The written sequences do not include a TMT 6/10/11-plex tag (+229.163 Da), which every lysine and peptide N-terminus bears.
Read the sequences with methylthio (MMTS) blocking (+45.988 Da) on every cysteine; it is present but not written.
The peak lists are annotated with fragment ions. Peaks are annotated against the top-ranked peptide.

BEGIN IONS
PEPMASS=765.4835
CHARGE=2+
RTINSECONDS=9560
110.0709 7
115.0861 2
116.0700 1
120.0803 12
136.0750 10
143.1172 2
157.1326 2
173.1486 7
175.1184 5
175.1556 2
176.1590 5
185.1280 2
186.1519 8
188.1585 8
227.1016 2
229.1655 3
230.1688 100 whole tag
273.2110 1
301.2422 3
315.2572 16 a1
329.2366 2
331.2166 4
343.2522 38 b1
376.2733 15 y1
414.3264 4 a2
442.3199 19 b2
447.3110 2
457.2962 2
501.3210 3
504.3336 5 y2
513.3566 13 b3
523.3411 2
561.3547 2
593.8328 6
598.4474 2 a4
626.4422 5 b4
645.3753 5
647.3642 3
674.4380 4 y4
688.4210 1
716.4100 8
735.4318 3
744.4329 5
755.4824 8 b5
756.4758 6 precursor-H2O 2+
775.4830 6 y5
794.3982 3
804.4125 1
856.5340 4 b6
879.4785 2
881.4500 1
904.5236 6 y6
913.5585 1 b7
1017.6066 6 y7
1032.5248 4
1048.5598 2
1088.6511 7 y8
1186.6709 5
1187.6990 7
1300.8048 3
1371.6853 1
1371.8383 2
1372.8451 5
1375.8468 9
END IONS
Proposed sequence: LVALETGIQK (confidence 99%)
PTMs: only the fixed ones
Molecular formula: C64[13C]8H126N14[15N]2O19
Calculated monoisotopic mass: 1528.9594 Da
Error: -4.6 ppm
Matched intensity: 61%
Backbone bonds with an ion: 9 of 9
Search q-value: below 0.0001
Measured neutral mass: 1528.952 Da
Residues the ladder does not order: none

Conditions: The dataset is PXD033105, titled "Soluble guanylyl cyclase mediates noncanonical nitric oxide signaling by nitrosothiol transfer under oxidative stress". The study covers Mus musculus and Rattus norvegicus. The protease used was trypsin. The instrument in this experiment was Q Exactive HF.